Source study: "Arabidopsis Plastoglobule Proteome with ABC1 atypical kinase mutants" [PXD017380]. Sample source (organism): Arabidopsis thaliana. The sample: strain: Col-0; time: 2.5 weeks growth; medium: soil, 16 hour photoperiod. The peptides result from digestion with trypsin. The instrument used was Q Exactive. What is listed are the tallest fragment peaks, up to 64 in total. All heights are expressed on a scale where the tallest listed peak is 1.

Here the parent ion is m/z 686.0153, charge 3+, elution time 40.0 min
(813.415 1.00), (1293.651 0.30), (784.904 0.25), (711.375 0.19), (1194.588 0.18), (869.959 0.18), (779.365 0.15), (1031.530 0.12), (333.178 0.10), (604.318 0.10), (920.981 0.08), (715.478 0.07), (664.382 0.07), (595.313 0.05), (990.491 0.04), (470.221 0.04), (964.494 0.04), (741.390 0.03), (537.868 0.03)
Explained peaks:
y13²⁺ 813.415
y12²⁺ 784.904
y11²⁺ 711.375
y14²⁺ 869.959
y2 333.178
y9²⁺ 604.318
y4 595.313
b5-H2O 470.221
Rank 1: ESTLGFVDLLRDDYVEK[Carbamidomethyl] (confidence 0.20); ESTLGFVDLLRDDYVE[Carbamidomethyl]K (confidence 0.15); anything else (confidence 0.65)
The fragments leave the site open.
Neutral mass: 2055.024 Da